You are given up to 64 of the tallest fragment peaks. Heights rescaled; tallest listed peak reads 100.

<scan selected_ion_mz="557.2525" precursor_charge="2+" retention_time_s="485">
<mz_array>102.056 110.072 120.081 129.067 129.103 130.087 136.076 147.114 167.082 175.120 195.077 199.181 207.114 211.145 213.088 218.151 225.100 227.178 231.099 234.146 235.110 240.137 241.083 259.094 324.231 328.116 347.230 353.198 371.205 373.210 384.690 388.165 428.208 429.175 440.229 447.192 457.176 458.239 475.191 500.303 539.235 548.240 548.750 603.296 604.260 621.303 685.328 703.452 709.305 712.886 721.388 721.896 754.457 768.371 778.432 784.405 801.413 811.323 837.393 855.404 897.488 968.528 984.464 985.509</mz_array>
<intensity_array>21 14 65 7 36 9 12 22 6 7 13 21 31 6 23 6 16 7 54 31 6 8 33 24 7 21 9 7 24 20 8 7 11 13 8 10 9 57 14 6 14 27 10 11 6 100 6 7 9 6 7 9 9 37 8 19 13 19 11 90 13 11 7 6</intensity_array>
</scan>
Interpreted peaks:
ion	m/z
y(1) +K	147.114
y(2) +S	234.146
y(3) +H	371.205
y(4) +S	458.239
y(5) +Y	621.303
y(6) +F	768.371
y(6)²⁺	384.690
y(7) +S	855.404
y(7)²⁺	428.208
b(2) +EE	259.094
y(1)-H2O	129.103
y(1)-NH3	130.087
y(3)-H2O	353.198
y(4)-H2O	440.229
y(5)-H2O	603.296
y(7)-H2O	837.393
b(2)-H2O	241.083
b(3)-H2O	328.116
a(1)	102.056
a(2)	231.099
prec-H2O²⁺	548.240
int. SF-CO	207.114
int. SH	225.100
int. SF	235.110
int. YSH	388.165
H immonium	110.072
F immonium	120.081
Y immonium	136.076
Proposed peptides: {"EESFYSHSK": "firm, 99%"}
Elemental formula: C49H68N12O18
Theoretical neutral mass: 1112.4775 Da
Error: +11.7 ppm
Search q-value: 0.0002
Precursor neutral mass: 1112.490 Da
Residues the ladder does not order: none

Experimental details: Species of origin: Acididesulfobacillus acetoxydans. Experimental condition: strain: DSM 29876; material: cells; medium: anoxic basal medium with glycerol and yeast extract; time: mid-exponential phase; treatment: nitrate as electron acceptor (20 mM nitrate). enzyme=trypsin. Mass spectrometer: Orbitrap Exploris 480. Fragmentation method: HCD.